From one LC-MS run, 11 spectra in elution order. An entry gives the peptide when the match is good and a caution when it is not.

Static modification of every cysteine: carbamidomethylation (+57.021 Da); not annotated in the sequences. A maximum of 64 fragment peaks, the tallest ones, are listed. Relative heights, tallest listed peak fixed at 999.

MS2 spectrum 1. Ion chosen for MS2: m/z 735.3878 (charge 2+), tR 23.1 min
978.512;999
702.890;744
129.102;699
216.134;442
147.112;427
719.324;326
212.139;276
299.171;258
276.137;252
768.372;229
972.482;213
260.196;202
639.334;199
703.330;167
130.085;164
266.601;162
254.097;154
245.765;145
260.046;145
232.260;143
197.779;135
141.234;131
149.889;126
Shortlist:
- SKM[Oxidation]KPIESYEIK as its M+1 isotope (prob. 99%)
Calculated monoisotopic mass: 1467.7643 Da | Intensity explained: 70%
Fragment matches: {"129.102": "y1-H2O", "130.085": "y1-NH3", "147.112": "y1", "216.134": "b2", "260.196": "y2", "299.171": "b3-CH4SO", "639.334": "y5", "702.890": "precursor-CH4SO 2+", "719.324": "PIESYE internal", "768.372": "y6", "978.512": "y8"}

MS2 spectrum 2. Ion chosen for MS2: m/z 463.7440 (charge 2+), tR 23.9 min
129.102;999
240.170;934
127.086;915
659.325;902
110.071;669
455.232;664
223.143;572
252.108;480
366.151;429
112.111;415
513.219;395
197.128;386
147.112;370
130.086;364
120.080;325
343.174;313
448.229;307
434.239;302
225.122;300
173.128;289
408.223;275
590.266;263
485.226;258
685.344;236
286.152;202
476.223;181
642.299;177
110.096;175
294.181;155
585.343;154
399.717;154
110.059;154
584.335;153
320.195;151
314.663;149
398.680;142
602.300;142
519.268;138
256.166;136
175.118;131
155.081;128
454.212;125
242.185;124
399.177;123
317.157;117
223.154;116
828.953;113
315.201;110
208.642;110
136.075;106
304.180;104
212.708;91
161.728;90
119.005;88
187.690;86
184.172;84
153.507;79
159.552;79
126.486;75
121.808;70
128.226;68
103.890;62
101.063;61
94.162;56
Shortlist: unassigned

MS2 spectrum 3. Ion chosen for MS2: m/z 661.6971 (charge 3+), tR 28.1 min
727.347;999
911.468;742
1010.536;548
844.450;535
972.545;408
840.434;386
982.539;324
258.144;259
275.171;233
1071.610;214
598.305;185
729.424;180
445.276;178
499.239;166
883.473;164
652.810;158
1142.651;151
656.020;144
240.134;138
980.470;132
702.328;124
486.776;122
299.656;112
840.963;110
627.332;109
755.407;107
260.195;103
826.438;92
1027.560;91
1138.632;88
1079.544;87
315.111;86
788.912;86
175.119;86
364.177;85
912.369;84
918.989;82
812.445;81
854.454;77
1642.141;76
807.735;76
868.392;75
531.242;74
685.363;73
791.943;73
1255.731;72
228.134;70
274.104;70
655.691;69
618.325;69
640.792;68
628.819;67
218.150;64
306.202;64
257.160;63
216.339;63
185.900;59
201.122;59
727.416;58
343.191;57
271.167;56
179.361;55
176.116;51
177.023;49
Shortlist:
- RNNNVEIAVKDNGIGIQK as its M+1 isotope (prob. 99%)
Calculated monoisotopic mass: 1981.0705 Da | Intensity explained: 72%
Fragment matches: {"228.134": "GIG internal", "257.160": "y2-H2O", "258.144": "y2-NH3", "271.167": "y5-NH3 2+", "275.171": "y2", "299.656": "b5 2+", "364.177": "b6 2+", "445.276": "y4", "486.776": "y9 2+", "499.239": "b4", "598.305": "b5", "618.325": "b11-H2O 2+", "627.332": "b11 2+", "655.691": "precursor-NH3 3+", "656.020": "precursor-NH3 3+ iso1", "727.347": "b6", "729.424": "y7", "788.912": "b15-H2O 2+", "826.438": "y8-H2O", "840.434": "b7", "844.450": "y8", "854.454": "b16 2+", "883.473": "a8", "911.468": "b8", "972.545": "y9", "982.539": "a9", "1010.536": "b9", "1071.610": "y10", "1138.632": "b10", "1142.651": "y11", "1255.731": "y12"}

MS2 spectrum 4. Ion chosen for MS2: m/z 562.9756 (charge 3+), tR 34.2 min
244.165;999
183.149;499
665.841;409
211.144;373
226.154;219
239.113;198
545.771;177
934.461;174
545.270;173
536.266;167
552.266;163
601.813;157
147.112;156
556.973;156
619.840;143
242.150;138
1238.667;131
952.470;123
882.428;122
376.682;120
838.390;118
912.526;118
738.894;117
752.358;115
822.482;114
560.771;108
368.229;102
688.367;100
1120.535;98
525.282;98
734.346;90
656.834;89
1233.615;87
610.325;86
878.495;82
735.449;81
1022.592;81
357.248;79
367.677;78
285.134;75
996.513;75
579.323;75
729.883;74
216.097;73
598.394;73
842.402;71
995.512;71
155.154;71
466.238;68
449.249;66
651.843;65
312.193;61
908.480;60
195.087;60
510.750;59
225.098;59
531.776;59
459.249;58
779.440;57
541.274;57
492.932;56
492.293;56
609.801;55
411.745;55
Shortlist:
- [Delta:H(2)C(2)]-IATHSESLSHLQIPK (prob. 80%)
Fragment matches: {"147.112": "y1", "183.149": "a2", "211.144": "b2", "225.098": "HS internal", "226.154": "y2-H2O", "239.113": "TH internal", "242.150": "LQ internal", "244.165": "y2", "312.193": "b3", "357.248": "y3", "367.677": "b7-H2O 2+", "368.229": "y6 2+", "376.682": "b7 2+", "411.745": "y7 2+", "449.249": "b4", "459.249": "y12 3+", "466.238": "SHLQ internal", "492.293": "HLQI internal", "492.932": "y13 3+", "536.266": "b10-H2O 2+", "545.270": "b10 2+", "545.771": "b10 2+ iso1", "556.973": "precursor-H2O 3+", "598.394": "y5", "601.813": "b11 2+", "619.840": "y11 2+", "656.834": "b12-H2O 2+", "665.841": "b12 2+", "688.367": "y12 2+", "729.883": "y13-H2O 2+", "734.346": "b7-H2O", "735.449": "y6", "738.894": "y13 2+", "752.358": "b7", "822.482": "y7", "934.461": "b9-H2O", "952.470": "b9", "1022.592": "y9", "1238.667": "y11"}

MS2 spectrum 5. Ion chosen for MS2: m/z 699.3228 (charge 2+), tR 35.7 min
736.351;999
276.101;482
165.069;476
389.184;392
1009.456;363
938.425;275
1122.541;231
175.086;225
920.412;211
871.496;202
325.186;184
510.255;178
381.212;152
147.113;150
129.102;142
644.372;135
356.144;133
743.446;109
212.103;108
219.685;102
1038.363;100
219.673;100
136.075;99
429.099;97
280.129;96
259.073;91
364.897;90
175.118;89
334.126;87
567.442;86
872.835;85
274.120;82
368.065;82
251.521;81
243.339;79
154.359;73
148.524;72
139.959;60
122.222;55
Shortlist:
- M[Oxidation]QLAW[Oxidation]PEESFK (prob. 75%)
Fragment matches: {"129.102": "y1-H2O", "147.113": "y1", "212.103": "b2-CH4SO", "259.073": "b2-NH3", "274.120": "AW[Oxidation] internal", "276.101": "b2", "325.186": "b3-CH4SO", "356.144": "PEE internal", "381.212": "y3", "389.184": "b3", "510.255": "y4", "736.351": "y6", "920.412": "y7-H2O", "938.425": "y7", "1009.456": "y8", "1122.541": "y9"}

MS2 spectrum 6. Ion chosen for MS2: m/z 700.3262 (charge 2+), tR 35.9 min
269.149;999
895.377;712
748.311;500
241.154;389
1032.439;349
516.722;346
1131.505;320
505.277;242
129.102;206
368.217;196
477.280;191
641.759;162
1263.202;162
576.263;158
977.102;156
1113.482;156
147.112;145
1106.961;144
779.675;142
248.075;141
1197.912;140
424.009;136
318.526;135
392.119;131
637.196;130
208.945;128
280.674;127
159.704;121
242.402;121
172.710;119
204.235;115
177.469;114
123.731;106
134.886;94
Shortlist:
- [Delta:H(2)C(2)]-IEVHFGDENGEK (prob. 85%)
Calculated monoisotopic mass: 1398.6416 Da | Intensity explained: 63%
Fragment matches: {"129.102": "y1-H2O", "147.112": "y1", "241.154": "a2", "269.149": "b2", "368.217": "b3", "477.280": "a4", "505.277": "b4", "516.722": "y9 2+", "576.263": "y5", "748.311": "y7", "895.377": "y8", "1032.439": "y9", "1131.505": "y10"}

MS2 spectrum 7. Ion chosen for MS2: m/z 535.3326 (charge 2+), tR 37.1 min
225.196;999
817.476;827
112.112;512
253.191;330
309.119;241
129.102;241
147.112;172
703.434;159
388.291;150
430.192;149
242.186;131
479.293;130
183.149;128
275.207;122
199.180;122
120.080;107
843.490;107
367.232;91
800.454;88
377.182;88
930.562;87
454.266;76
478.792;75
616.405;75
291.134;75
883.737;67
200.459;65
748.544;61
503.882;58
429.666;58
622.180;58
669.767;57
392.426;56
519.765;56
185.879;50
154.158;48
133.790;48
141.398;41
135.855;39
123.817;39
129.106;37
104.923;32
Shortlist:
- [Delta:H(2)C(2)]-ILNSVELKK (prob. 80%)
Fragment matches: {"112.112": "a1", "129.102": "y1-H2O", "147.112": "y1", "225.196": "a2", "242.186": "LK internal", "253.191": "b2", "275.207": "y2", "367.232": "b3", "388.291": "y3", "430.192": "NSVE internal", "454.266": "b4", "616.405": "y5", "703.434": "y6", "800.454": "y7-NH3", "817.476": "y7", "930.562": "y8"}

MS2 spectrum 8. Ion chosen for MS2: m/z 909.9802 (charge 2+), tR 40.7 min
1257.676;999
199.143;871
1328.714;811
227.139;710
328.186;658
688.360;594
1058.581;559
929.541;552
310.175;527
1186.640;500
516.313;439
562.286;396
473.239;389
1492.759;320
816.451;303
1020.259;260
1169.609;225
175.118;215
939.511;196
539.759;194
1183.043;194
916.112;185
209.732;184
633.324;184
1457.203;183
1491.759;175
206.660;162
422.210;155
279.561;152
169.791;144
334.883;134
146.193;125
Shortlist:
- [Delta:H(2)C(2)]-SLTYAAQELKGDELVR (prob. 90%)
Calculated monoisotopic mass: 1817.9523 Da | Intensity explained: 76%
Fragment matches: {"175.118": "y1", "199.143": "a2", "227.139": "b2", "310.175": "b3-H2O", "328.186": "b3", "473.239": "b4-H2O", "516.313": "y4", "562.286": "b5", "633.324": "b6", "688.360": "y6", "816.451": "y7", "929.541": "y8", "1058.581": "y9", "1169.609": "y10-NH3", "1186.640": "y10", "1257.676": "y11", "1328.714": "y12"}

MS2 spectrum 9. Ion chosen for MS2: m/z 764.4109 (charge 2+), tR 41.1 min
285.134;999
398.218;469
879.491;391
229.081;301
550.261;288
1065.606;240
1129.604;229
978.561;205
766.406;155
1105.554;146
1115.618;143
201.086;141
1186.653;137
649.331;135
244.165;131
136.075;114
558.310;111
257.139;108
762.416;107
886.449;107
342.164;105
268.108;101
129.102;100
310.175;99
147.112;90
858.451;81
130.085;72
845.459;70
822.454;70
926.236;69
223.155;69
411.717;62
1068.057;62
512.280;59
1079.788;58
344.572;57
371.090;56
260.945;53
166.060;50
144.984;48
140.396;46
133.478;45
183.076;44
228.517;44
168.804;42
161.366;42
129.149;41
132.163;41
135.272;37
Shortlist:
- [Acetyl]-DALAHVITAGNLYK (prob. 75%)
Fragment matches: {"129.102": "y1-H2O", "130.085": "y1-NH3", "136.075": "imm Y", "147.112": "y1", "201.086": "a2", "229.081": "b2", "310.175": "y2", "342.164": "b3", "550.261": "b5", "558.310": "y10 2+", "649.331": "b6", "762.416": "b7", "766.406": "y7", "845.459": "b8-H2O", "879.491": "y8", "978.561": "y9", "1105.554": "b11", "1115.618": "y10", "1186.653": "y11"}

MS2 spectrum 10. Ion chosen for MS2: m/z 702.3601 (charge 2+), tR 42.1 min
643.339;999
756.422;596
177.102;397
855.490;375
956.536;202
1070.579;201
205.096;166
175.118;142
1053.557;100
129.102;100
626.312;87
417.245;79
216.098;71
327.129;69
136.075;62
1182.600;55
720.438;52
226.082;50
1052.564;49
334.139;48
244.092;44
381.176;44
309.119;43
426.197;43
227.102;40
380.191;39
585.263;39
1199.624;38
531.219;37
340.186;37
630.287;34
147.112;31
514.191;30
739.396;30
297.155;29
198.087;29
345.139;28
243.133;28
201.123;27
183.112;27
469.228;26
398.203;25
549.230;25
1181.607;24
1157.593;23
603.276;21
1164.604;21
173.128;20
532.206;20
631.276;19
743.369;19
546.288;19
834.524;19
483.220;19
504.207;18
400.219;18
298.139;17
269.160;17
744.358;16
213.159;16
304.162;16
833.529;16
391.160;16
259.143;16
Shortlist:
- GFENTVIPELER (prob. 99%)
Calculated monoisotopic mass: 1402.7092 Da | Intensity explained: 86%
Fragment matches: {"173.128": "TV-CO internal", "175.118": "y1", "177.102": "a2", "183.112": "TV-H2O internal", "198.087": "NT-H2O internal", "201.123": "TV internal", "205.096": "b2", "213.159": "VI internal", "216.098": "NT internal", "226.082": "EN-H2O internal", "227.102": "PE internal", "243.133": "EL internal", "244.092": "EN internal", "304.162": "y2", "327.129": "ENT-H2O internal", "334.139": "b3", "340.186": "IPE internal", "345.139": "ENT internal", "391.160": "FEN internal", "400.219": "y3-NH3", "417.245": "y3", "469.228": "PELE internal", "531.219": "b5-H2O", "532.206": "b5-NH3", "546.288": "y4", "549.230": "b5", "626.312": "y5-NH3", "630.287": "b6-H2O", "631.276": "b6-NH3", "643.339": "y5", "739.396": "y6-NH3", "743.369": "b7-H2O", "744.358": "b7-NH3", "756.422": "y6", "855.490": "y7", "956.536": "y8", "1052.564": "y9-H2O", "1053.557": "y9-NH3", "1070.579": "y9", "1181.607": "y10-H2O", "1182.600": "y10-NH3", "1199.624": "y10"}

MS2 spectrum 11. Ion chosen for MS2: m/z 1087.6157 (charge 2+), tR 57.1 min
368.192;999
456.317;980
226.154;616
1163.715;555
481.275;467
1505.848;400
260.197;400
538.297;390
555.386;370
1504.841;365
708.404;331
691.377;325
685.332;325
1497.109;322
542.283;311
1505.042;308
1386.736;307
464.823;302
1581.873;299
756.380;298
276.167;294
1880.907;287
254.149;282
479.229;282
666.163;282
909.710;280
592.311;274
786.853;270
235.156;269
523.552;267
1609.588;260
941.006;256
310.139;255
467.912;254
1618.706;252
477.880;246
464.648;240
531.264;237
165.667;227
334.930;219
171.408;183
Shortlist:
- [Delta:H(2)C(2)]-NINLGM[Oxidation]AAALPNGNLIVPVIK (prob. 90%)
Calculated monoisotopic mass: 2173.2293 Da | Intensity explained: 38%
Fragment matches: {"226.154": "a2", "254.149": "b2", "260.197": "y2", "368.192": "b3", "456.317": "y4", "481.275": "b4", "538.297": "b5", "555.386": "y5", "685.332": "b6", "1163.715": "y11"}

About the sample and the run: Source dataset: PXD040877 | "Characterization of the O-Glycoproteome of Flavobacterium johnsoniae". Sample origin: Flavobacterium johnsoniae UW101. The sample: strain: UW101; extract: SDS-PAGE gel bands, trypsin digest. The digestion used trypsin. The data come from Orbitrap Fusion Lumos.